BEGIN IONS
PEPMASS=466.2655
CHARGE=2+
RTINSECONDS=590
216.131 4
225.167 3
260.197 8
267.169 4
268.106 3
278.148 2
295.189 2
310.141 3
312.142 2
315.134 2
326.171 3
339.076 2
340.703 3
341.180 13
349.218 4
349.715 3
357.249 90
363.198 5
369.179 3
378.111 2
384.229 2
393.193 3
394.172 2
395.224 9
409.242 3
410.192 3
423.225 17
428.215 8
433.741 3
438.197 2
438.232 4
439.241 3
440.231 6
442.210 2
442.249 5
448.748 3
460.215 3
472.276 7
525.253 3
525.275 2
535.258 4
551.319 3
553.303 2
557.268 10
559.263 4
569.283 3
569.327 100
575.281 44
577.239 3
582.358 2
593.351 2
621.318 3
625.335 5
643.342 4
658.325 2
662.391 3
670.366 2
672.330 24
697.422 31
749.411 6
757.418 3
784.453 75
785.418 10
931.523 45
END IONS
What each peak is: y5 = 569.327, y3 = 357.249, y7 = 784.453, prec = 931.523, b5 = 575.281, y6 = 697.422, b6 = 672.330, internal PDPL = 423.225, internal KPD = 341.180, b7 = 785.418, b5-H2O = 557.268, y2 = 260.197, internal SKPD = 428.215, y4 = 472.276, b3 = 363.198, b4-H2O = 442.249, y6²⁺ = 349.218, internal KPDP = 438.232, internal PDP = 310.141, a7 = 757.418, internal DPL = 326.171, y6-NH3²⁺ = 340.703, y5-H2O = 551.319
Best hit: FSKPDPLK (prob. 0.99)
Modifications: none
Formula: C44H70N10O12
Bond coverage: 7 of 7
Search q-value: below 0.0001

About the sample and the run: Sampled organism(s): Saccharomyces cerevisiae. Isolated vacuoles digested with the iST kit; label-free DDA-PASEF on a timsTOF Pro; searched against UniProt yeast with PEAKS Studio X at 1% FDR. Sample details: strain: BY4741; material: isolated vacuoles; genotype: wild type; time: stationary phase. The proteins underwent trypsin digestion. Acquisition instrument: timsTOF Pro.